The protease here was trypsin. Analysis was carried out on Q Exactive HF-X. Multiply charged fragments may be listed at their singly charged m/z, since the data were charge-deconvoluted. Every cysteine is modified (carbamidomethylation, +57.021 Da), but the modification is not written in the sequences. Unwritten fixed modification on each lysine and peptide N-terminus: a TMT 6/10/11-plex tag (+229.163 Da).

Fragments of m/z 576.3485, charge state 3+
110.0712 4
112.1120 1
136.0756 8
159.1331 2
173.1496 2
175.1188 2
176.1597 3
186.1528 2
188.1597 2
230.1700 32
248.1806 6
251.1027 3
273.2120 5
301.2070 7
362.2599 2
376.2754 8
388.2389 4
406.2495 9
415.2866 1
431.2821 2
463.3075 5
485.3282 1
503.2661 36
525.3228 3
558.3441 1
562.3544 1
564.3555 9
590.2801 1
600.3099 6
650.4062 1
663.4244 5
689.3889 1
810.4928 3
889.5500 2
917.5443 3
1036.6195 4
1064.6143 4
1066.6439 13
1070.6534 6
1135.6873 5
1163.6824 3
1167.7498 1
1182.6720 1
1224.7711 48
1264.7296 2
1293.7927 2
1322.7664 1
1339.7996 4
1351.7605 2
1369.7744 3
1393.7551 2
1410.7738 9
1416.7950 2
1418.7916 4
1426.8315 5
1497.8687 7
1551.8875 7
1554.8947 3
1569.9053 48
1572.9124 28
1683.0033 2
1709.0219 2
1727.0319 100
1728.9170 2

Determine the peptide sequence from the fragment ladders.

The neutral mass calculated from the precursor m/z 576.3485 and charge 3+ is 1726.024 Da.

y series, read from the C-terminus, starting from water plus a proton (19.018):
y1 376.2754: +357.2576 = K(+229.16)
y2 463.3075: +87.0321 = S
y3 564.3555: +101.0480 = T
y4 663.4244: +99.0689 = V
y5 810.4928: +147.0684 = F
y6 1167.7498: +357.2570 = K(+229.16)
y7 1224.7711: +57.0213 = G
y8 1339.7996: +115.0285 = tentatively D
y9 1426.8315: +87.0319 = S
MH+ exceeds the last y ion by 300.20, corresponding to A with the terminal +229.16

b series, read from the N-terminus, starting from a proton (1.007):
b1 301.2070: +300.1997 = A with the terminal +229.16
b2 388.2389: +87.0319 = S
b3 503.2661: +115.0272 = tentatively D
b5 917.5443: +414.2782 = a mass that would fit G + K(+229.16)
b6 1064.6143: +147.0700 = F
b7 1163.6824: +99.0681 = V
b8 1264.7296: +101.0472 = T
b9 1351.7605: +87.0309 = S
The last b ion falls 357.26 short of MH+ minus water, which corresponds to K(+229.16)

Reading, N- to C-terminus: AS[gap 115.0272]GKFVTSK (unresolved stretches are given as masses).

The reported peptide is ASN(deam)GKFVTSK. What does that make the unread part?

N(deam) accounts for the 115.0272 gap (calc. 115.027).
Whole peptide: calculated 1726.023 Da, measured 1726.024.

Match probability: 99%
Ions assigned:
mz,ion
230.1700,intact tag
273.2120,a1
301.2070,b1
376.2754,y1
388.2389,b2
463.3075,y2
503.2661,b3
562.3544,GKF internal
564.3555,y3
663.4244,y4
810.4928,y5
889.5500,a5
917.5443,b5
1036.6195,a6
1064.6143,b6
1135.6873,a7
1163.6824,b7
1167.7498,y6
1224.7711,y7
1264.7296,b8
1322.7664,y8-NH3
1339.7996,y8
1351.7605,b9
1426.8315,y9
1727.0319,precursor